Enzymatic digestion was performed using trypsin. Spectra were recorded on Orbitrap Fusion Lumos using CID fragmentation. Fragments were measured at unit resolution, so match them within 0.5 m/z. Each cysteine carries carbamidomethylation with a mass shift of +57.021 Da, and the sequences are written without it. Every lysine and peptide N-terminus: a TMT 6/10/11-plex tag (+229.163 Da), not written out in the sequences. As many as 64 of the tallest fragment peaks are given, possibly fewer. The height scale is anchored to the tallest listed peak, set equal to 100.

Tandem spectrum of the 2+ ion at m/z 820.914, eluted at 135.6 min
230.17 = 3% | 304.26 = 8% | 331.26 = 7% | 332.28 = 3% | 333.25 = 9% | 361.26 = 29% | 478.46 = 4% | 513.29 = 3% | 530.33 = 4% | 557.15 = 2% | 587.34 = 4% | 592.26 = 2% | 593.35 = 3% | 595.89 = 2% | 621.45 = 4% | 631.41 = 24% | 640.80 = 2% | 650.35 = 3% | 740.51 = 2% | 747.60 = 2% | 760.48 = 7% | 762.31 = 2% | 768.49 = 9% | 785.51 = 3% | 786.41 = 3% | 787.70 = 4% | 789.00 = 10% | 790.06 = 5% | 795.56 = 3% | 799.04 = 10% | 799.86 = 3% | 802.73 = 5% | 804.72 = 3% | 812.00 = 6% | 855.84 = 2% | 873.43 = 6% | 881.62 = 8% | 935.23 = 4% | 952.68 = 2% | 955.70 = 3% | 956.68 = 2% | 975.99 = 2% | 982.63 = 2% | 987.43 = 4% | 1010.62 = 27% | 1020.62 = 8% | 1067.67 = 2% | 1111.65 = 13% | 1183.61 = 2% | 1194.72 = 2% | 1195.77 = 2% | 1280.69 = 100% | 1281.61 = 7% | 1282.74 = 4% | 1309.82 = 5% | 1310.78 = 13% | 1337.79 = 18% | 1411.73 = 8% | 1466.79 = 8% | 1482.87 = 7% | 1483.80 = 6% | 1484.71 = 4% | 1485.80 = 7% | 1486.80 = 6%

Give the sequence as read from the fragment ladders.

The precursor is at m/z 820.914, its charge is 2+, and its neutral mass is 1639.813 Da.

Take water plus a proton (19.018) as the start and read the y series from the C-terminus:
y2 304.26: +285.24 = a gap, perhaps E + R, or V + W
y4 530.33: +226.07 = a gap, perhaps E + P, or L/I + L/I
y5 631.41: +101.08 = T
y6 760.48: +129.07 = E
y7 873.43: +112.95 = L/I
y8 1020.62: +147.19 = F
y9 1183.61: +162.99 = Y
y10 1280.69: +97.08 = P
Last y -> MH+ (whole peptide): 360.13 = M with the terminal +229.16

Beginning at a proton (1.007), read the b ions from the N-terminus:
b1 361.26: +360.25 = M with the terminal +229.16
b3 621.45: +260.19 = a gap, perhaps E + M, or F + L/I, or L/I + M(+15.99), or P + Y
b4 768.49: +147.04 = F
b5 881.62: +113.13 = L/I
b6 1010.62: +129.00 = E
b7 1111.65: +101.03 = T
b9 1337.79: +226.14 = a gap, perhaps E + P, or L/I + L/I
b10 1466.79: +129.00 = E
Last b ion to MH+ minus water: 156.02 = R

These singly charged ions give only part of the sequence: MPYFLET<gap 226.14>ER. L stands for leucine or isoleucine, which have the same mass.

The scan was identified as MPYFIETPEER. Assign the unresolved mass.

The gap of 226.14 is PE, calculated 226.095.
Calculated mass 1639.812 Da; observed 1639.813 Da.

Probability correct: 99%
Assigned peaks: y2+ at 304.26, y4+ at 530.33, y5+ at 631.41, y6+ at 760.48, y7+ at 873.43, y8+ at 1020.62, y9+ at 1183.61, y10+ at 1280.69, b1+ at 361.26, b3+ at 621.45, b4+ at 768.49, b5+ at 881.62, b6+ at 1010.62, b7+ at 1111.65, b9+ at 1337.79, b10+ at 1466.79, y4-NH3+ at 513.29, a1+ at 333.25, a3+ at 593.35, a4+ at 740.51, a9+ at 1309.82, precursor-H2O++ at 812.00, y10+ isotope at 1281.61